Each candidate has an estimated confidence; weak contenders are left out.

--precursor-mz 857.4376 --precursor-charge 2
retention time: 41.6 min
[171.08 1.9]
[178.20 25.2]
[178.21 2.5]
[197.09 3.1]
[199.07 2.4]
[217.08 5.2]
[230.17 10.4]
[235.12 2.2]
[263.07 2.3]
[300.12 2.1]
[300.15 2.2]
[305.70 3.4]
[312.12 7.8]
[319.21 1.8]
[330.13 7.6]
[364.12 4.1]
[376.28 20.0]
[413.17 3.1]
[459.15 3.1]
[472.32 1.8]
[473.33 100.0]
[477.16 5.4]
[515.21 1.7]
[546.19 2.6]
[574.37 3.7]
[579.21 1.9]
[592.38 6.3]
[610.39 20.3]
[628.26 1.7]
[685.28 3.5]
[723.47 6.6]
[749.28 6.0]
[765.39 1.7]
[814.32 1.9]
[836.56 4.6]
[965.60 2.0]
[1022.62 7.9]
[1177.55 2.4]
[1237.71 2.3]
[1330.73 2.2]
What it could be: {"(+42.01)-ATDM(+15.99)SQGELIHPK(+229.16)": "confident"}
Mods: acetylation on the N-terminus, oxidation on M4 and a TMT 6/10/11-plex tag on K13
Theoretical neutral mass: 1712.8606 Da
Error: +0.0 ppm
Explained intensity: 83%
Bond coverage: 9 of 12
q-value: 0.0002
Measured neutral mass: 1712.861 Da
Order taken from the database: A1-D3, S5-Q6
What each peak is: 197.09 b2-H2O, 199.07 int. TD-H2O, 217.08 int. TD, 230.17 tag ion, 235.12 int. HP, 263.07 int. DM(+15.99), 300.15 int. GEL, 312.12 b3-H2O, 330.13 b3, 364.12 int. TDM(+15.99), 376.28 y1, 413.17 b4-CH4SO, 459.15 b4-H2O, 473.33 y2, 477.16 b4, 546.19 b5-H2O, 592.38 y3-H2O, 610.39 y3, 628.26 b6-CH4SO, 685.28 b7-CH4SO, 723.47 y4, 749.28 b7, 814.32 b8-CH4SO, 836.56 y5, 965.60 y6, 1022.62 y7, 1177.55 b11-CH4SO, 1237.71 y9

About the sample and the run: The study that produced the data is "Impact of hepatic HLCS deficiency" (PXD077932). Sample from Mus musculus. Experimental condition: run type: fraction series; material: liver; genotype: Hlcs floxed; time: 24 h fasted; tmt mix: eGFP-injected control and iCre-injected Hlcs liver knockout; fraction: 7. The digesting enzyme was trypsin. MS instrument: Orbitrap Fusion Lumos | fragmentation: HCD.